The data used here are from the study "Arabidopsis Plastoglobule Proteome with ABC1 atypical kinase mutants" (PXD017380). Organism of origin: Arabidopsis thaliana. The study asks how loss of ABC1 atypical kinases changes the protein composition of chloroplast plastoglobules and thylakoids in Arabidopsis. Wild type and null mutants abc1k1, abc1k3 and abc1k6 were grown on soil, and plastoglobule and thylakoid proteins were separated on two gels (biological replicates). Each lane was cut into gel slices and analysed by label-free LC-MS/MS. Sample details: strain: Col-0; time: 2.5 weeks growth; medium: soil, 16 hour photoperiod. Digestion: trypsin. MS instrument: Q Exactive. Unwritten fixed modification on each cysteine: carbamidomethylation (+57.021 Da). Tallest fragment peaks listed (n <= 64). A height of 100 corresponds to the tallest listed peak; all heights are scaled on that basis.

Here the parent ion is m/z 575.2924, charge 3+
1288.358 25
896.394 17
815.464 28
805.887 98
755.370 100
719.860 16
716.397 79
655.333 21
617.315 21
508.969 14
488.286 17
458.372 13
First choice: ITAENENHVVELEAR - almost certain
Mods: none
Mass error: +1.0 ppm
Intensity explained: 85%
Observed mass: 1722.855 Da
Order not fixed by the main ion series: N5-H8, L12-R15
Peak labels:
- 488.286: y4+
- 617.315: y5+
- 655.333: y11++
- 716.397: y6+
- 719.860: y12++
- 755.370: y13++
- 805.887: y14++
- 815.464: y7+